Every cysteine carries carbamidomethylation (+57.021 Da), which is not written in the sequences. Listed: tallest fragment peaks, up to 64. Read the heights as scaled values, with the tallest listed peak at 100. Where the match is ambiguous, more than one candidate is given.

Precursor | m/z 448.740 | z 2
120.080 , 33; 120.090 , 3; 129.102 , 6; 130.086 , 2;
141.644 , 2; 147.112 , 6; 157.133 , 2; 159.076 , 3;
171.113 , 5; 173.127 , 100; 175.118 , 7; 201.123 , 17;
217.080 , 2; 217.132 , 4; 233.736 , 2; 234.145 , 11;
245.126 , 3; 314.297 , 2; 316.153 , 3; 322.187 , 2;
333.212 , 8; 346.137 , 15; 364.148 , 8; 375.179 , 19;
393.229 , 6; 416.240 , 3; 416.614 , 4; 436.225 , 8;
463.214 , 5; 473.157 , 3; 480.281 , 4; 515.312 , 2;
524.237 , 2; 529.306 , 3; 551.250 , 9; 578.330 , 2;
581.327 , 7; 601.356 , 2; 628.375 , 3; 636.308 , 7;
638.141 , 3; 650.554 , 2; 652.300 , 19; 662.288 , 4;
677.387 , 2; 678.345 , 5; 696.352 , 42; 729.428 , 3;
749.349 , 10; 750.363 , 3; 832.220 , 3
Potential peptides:
  SLDTFVSK [very strong, 99%]
Modifications: none | Formula: C40H65N9O14 | Monoisotopic mass: 895.4651 Da | Explained intensity: 64% | Bonds covered: 6 of 7 | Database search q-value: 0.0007 | Source protein: C-factor (sdz-8, P90780) | Protein positions: 65-72 | Protein's organism: Caenorhabditis elegans | Order not shown by the fragments: S1-L2
Fragment assignments: imm F 120.080, y(1)-H2O 129.102, y(1)-NH3 130.086, y(1) 147.112, a(2) 173.127, b(2) 201.123, int. DT 217.080, y(2) 234.145, b(3) 316.153, y(3) 333.212, int. DTF-H2O 346.137, int. DTF 364.148, int. DTFV 463.214, y(4) 480.281, y(5) 581.327, y(6)-H2O 678.345, y(6) 696.352, b(7) 750.363

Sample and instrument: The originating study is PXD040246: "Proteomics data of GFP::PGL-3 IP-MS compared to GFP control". The material is from Caenorhabditis elegans. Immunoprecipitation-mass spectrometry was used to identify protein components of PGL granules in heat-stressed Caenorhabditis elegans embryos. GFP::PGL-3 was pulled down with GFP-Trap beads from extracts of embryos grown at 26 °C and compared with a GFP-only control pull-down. Sample details: material: embryos; treatment: heat stress (26 °C); extract: GFP-Trap immunoprecipitation. The protease here was trypsin. Instrument used: Orbitrap Exploris 480. Fragmentation used: HCD.